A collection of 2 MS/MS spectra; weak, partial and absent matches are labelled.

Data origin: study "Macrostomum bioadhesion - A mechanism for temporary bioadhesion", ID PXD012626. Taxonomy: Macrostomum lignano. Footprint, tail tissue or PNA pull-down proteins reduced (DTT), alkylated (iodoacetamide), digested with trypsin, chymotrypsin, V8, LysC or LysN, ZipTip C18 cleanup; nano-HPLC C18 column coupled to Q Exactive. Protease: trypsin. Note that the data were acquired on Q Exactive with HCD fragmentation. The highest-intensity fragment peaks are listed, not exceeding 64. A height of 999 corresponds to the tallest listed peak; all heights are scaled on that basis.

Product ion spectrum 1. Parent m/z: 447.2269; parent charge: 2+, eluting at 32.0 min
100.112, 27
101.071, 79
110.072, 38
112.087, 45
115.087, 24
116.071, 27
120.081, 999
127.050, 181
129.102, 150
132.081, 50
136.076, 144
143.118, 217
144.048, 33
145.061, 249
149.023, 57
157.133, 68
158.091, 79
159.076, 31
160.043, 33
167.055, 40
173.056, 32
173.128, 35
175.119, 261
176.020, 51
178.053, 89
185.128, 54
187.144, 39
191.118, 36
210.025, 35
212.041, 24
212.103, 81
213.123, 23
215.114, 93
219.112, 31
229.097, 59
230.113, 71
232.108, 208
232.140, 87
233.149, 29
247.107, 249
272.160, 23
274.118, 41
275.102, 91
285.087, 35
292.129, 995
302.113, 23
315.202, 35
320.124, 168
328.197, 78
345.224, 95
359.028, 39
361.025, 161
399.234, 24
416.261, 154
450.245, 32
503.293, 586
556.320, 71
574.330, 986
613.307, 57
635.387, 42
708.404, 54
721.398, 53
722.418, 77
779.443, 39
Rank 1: [Carbamidomethyl]-DFASALGR, probability 0.80; else D[Carbamidomethyl]FASALGR, probability 0.10
The fragments leave the site open.
Fragment ions for the leading candidate: immonium R-NH3 112.087, immonium F 120.081, a1 145.061, int(AL-CO) 157.133, y1-NH3 158.091, int(AS) 159.076, b1 173.056, y1 175.119, int(AL) 185.128, int(FA-CO) 191.118, int(ASA-H2O) 212.103, y2-NH3 215.114, int(FA) 219.112, int(ASA) 230.113, y2 232.140, int(SAL) 272.160, a2 292.129, b2-H2O 302.113, b2 320.124, y3-NH3 328.197, y3 345.224, y4-NH3 399.234, y4 416.261, y5 503.293, y6-H2O 556.320, y6 574.330, y7 721.398

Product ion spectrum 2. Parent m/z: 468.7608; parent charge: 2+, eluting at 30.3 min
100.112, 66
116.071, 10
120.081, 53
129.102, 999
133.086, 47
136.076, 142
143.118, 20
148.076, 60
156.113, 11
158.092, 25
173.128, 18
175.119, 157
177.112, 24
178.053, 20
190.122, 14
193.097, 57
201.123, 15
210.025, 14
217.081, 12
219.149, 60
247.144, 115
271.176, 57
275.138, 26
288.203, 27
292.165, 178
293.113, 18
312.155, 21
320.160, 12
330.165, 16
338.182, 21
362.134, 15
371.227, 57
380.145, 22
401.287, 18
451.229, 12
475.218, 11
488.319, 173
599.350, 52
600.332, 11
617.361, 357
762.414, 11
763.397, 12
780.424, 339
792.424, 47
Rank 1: [Carbamidomethyl]-VYESILR, probability 0.80
Fragment ions: a1 129.102, immonium Y 136.076, y1-NH3 158.092, int(SI-CO) 173.128, y1 175.119, int(SI) 201.123, int(ES) 217.081, y2-NH3 271.176, y2 288.203, a2 292.165, int(YE) 293.113, int(ESI-H2O) 312.155, b2 320.160, int(ESI) 330.165, int(YES-H2O) 362.134, int(YES) 380.145, y3 401.287, y4 488.319, y5-H2O 599.350, y5-NH3 600.332, y5 617.361, y6-NH3 763.397, y6 780.424